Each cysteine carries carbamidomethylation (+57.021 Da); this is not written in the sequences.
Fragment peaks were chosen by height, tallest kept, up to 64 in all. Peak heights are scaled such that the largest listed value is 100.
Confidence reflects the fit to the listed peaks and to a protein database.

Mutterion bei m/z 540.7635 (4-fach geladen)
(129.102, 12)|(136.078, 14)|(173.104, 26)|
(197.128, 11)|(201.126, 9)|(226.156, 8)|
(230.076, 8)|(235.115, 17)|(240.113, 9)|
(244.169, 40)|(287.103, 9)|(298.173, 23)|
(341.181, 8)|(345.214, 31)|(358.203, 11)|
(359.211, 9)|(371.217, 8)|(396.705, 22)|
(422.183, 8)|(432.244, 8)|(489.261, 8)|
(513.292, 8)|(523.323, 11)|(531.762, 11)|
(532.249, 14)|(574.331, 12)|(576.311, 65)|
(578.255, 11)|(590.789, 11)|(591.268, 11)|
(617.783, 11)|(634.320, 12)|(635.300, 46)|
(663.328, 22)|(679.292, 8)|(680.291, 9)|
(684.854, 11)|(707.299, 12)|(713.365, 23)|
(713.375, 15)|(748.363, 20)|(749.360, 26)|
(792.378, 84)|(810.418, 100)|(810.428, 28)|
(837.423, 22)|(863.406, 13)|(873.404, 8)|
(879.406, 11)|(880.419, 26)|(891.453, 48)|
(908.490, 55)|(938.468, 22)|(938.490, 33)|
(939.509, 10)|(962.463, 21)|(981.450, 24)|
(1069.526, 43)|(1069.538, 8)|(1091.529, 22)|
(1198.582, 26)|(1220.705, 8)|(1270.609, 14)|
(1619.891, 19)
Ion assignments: 576.311 y6, 713.365 y7, 810.418 y8, 938.490 y10, 1069.526 y11, 1198.582 y12, 635.300 y13(2+), 749.360 y15(2+), 663.328 b5, 792.378 b6, 891.453 b7, 1091.529 b9, 396.705 y8-H2O(2+), 590.789 y12-H2O(2+), 591.268 y12-NH3(2+), 136.078 Y immonium
Interpretation: IKEEYEVAEMGAPHGSASVR (confidence 90%)
Formula: C92H146N26O32S
Precursor error: -3.2 ppm
Matched intensity: 45%
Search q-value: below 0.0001

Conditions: The enzyme used for digestion was trypsin.